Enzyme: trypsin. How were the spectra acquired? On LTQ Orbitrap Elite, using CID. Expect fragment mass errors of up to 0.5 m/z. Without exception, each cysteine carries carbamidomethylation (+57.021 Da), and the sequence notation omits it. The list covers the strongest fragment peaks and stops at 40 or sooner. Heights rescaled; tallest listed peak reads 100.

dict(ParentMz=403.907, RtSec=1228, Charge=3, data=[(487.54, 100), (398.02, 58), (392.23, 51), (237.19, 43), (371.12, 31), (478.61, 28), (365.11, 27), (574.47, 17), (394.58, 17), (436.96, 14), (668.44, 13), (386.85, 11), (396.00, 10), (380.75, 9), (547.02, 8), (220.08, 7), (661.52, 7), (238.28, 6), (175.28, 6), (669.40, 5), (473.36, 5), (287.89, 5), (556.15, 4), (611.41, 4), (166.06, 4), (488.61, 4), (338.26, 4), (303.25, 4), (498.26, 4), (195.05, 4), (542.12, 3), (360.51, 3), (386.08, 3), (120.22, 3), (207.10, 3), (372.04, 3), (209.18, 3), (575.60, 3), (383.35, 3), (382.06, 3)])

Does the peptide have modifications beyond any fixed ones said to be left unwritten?
Nope.

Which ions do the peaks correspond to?
175.28: y1, 303.25: y2, 473.36: y4, 574.47: y5, 287.89: y5^2, 436.96: y8^2, 487.54: y9^2, 371.12: y10^3, 237.19: b2, 338.26: b3, 478.61: y9-H2O^2, 365.11: y10-H2O^3, 396.00: b8-H2O^2, 209.18: a2, 398.02: parent-H2O^3, 575.60: y5 13C

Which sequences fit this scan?
VHTLGQTAVKR
Match probability: 99%

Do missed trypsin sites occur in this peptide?
Missed after K10; count 1.

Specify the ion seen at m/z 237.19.
m/z 237.19 = b2; the first 2 residues (VH), charge 1+.

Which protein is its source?
Probable cytosol aminopeptidase (pepA, A0A7V9Z7X7), residues 62 to 72.